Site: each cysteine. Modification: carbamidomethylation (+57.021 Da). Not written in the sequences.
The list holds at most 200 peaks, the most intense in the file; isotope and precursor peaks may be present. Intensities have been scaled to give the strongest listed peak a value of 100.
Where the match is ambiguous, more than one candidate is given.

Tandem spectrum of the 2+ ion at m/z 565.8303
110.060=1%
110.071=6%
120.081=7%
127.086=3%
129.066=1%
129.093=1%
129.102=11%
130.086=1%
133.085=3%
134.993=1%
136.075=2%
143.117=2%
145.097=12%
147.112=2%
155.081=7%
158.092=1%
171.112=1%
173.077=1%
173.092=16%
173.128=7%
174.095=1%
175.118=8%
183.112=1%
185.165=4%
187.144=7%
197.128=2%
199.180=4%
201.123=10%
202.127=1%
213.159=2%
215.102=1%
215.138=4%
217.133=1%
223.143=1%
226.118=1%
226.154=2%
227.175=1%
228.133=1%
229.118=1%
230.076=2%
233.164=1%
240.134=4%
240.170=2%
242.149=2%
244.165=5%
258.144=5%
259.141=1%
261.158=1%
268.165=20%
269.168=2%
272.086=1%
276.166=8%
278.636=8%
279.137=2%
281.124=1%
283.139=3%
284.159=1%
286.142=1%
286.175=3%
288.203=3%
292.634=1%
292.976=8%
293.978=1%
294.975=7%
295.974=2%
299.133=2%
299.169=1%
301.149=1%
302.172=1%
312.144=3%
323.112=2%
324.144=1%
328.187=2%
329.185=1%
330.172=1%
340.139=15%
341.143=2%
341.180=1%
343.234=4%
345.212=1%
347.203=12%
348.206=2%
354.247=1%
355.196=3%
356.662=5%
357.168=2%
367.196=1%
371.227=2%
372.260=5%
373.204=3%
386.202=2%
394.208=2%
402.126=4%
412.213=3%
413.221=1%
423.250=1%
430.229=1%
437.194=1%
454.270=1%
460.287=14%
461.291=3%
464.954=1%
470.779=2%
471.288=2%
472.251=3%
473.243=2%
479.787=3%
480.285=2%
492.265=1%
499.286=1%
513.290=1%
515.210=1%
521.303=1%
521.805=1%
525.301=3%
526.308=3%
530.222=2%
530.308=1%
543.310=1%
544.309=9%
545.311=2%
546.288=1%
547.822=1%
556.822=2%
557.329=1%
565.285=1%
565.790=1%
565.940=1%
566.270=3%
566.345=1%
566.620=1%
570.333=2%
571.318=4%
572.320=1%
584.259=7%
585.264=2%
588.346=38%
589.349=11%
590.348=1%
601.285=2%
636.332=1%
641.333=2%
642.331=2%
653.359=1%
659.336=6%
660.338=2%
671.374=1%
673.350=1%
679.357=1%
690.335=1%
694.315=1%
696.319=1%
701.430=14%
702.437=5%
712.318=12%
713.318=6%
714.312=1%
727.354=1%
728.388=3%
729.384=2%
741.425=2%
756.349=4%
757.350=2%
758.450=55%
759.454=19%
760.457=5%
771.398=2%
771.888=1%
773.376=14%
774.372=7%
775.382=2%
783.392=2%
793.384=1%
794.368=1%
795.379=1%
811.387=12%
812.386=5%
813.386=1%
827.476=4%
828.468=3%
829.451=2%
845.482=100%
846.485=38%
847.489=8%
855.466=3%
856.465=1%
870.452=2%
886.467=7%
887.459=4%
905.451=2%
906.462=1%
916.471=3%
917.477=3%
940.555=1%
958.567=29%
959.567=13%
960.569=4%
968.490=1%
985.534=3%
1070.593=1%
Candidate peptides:
- ATLSGIQLATR, probability 99%
Modifications: none
Chemical formula: C48H87N15O16
Precursor mass error: +0.5 ppm
Protein match: Early estrogen-induced gene 1 protein (EEIG1, Q5T9C2)
Residues the ladder does not order: none
Annotated peaks: 175.118 y1+ +R, 276.166 y2+ +T, 347.203 y3+ +A, 460.287 y4+ +L, 588.346 y5+ +Q, 701.430 y6+ +I, 758.450 y7+ +G, 845.482 y8+ +S, 958.567 y9+ +L, 479.787 y9++, 530.308 y10++ +T, 173.092 b2+ +AT, 286.175 b3+ +L, 373.204 b4+ +S, 430.229 b5+ +G, 543.310 b6+ +I, 671.374 b7+ +Q, 158.092 y1-NH3+, 259.141 y2-NH3+, 570.333 y5-H2O+, 571.318 y5-NH3+, 741.425 y7-NH3+, 827.476 y8-H2O+, 940.555 y9-H2O+, 470.779 y9-H2O++, 521.303 y10-H2O++, 155.081 b2-H2O+, 268.165 b3-H2O+, 355.196 b4-H2O+, 525.301 b6-H2O+, 653.359 b7-H2O+, 145.097 a2+, 345.212 a4+, 556.822 parent-H2O++, 143.117 internal-GI-CO, 171.112 internal-GI, 173.128 internal-LS-CO, 183.112 internal-LS-H2O, 187.144 internal-TL-CO, 197.128 internal-TL-H2O, 201.123 internal-LS, 215.138 internal-TL, 240.134 internal-LSG-H2O, 242.149 internal-IQ, 258.144 internal-LSG, 284.159 internal-TLS-H2O, 299.169 internal-GIQ, 302.172 internal-TLS, 371.227 internal-LSGI, 386.202 internal-SGIQ, 174.095 b2+ iso1, 202.127 internal-LS iso1, 269.168 b3-H2O+ iso1, 348.206 y3+ iso1, 461.291 y4+ iso1, 480.285 y9++ iso1, 521.805 y10-H2O++ iso1, 557.329 parent-H2O++ iso1, 572.320 y5-NH3+ iso1, 589.349 y5+ iso1, 590.348 y5+ iso2, 702.437 y6+ iso1, 759.454 y7+ iso1, 760.457 y7+ iso2, 846.485 y8+ iso1, 847.489 y8+ iso2, 959.567 y9+ iso1, 960.569 y9+ iso2

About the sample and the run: The sample material stems from Homo sapiens. Fragmentation | HCD.